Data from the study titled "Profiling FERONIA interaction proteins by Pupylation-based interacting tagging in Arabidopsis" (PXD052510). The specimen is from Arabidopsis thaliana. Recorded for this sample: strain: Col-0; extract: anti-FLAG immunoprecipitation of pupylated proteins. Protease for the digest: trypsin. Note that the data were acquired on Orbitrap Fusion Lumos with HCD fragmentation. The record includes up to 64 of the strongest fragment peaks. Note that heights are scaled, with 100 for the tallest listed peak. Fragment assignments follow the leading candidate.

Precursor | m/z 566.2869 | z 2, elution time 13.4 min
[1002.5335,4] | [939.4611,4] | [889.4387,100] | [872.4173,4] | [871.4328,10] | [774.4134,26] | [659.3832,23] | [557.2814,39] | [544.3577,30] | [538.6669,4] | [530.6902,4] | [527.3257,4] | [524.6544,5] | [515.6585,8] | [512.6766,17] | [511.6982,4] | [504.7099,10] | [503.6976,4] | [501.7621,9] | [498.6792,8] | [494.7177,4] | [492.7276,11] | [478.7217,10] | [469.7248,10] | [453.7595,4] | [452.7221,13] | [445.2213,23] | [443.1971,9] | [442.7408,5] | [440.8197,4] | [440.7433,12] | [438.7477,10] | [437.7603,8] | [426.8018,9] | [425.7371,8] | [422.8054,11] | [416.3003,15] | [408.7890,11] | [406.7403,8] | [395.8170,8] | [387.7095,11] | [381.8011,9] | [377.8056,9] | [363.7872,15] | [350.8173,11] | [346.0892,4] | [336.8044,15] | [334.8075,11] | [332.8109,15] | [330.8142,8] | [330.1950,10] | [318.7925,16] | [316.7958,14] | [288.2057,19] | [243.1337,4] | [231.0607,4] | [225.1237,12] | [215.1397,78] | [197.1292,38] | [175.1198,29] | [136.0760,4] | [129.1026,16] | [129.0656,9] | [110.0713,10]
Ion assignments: y1 at 175.1198; a2 at 215.1397; b2-H2O at 225.1237; int DD at 231.0607; b2 at 243.1337; y2 at 288.2057; y5(2+) at 330.1950; int DDD at 346.0892; y6(2+) at 387.7095; y3 at 416.3003; y7(2+) at 445.2213; y8(2+) at 501.7621; y4-NH3 at 527.3257; y4 at 544.3577; prec-H2O(2+) at 557.2814; y5 at 659.3832; y6 at 774.4134; y7-H2O at 871.4328; y7-NH3 at 872.4173; y7 at 889.4387; y8 at 1002.5335
Leading candidate: EIDDDQKLR
ID confidence: near certain, 99%
Theoretical neutral mass: 1130.5568 Da
Bond coverage: 8 of 8
Measured neutral mass: 1130.559 Da
Specificity: one end was not made by the enzyme
Stretches of unproven order: none